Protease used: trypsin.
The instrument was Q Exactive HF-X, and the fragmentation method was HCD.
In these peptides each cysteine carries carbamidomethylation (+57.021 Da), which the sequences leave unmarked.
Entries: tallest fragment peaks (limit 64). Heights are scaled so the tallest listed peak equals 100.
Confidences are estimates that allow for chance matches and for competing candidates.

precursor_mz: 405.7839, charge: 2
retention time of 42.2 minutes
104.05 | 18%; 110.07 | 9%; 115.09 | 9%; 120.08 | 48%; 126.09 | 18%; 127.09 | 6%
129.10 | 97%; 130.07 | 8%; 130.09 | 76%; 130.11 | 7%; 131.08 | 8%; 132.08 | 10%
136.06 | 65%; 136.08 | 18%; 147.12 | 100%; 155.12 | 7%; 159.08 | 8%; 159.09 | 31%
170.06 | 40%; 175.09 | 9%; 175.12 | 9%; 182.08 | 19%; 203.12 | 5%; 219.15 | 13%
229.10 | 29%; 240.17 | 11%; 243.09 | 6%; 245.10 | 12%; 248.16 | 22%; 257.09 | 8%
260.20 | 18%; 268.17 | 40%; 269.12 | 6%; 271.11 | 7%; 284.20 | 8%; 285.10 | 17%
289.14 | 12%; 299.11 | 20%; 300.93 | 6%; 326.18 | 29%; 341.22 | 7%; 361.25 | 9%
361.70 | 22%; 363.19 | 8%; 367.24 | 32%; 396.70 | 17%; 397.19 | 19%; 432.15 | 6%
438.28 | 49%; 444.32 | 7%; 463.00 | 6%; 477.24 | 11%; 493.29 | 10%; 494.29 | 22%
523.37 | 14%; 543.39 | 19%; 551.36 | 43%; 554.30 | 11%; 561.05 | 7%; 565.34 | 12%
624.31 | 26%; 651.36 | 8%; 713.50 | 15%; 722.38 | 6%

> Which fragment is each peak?
m/z 147.12: y1
m/z 129.10: y1-H2O
m/z 130.09: y1-NH3
m/z 438.28: b4
m/z 551.36: b5
m/z 268.17: b2
m/z 367.24: b3
m/z 543.39: y5
m/z 260.20: y2
m/z 523.37: a5
m/z 240.17: a2
m/z 284.20: int. VAL
m/z 444.32: y4

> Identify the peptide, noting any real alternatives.
1. [Acetyl]-PKVALLK: 95%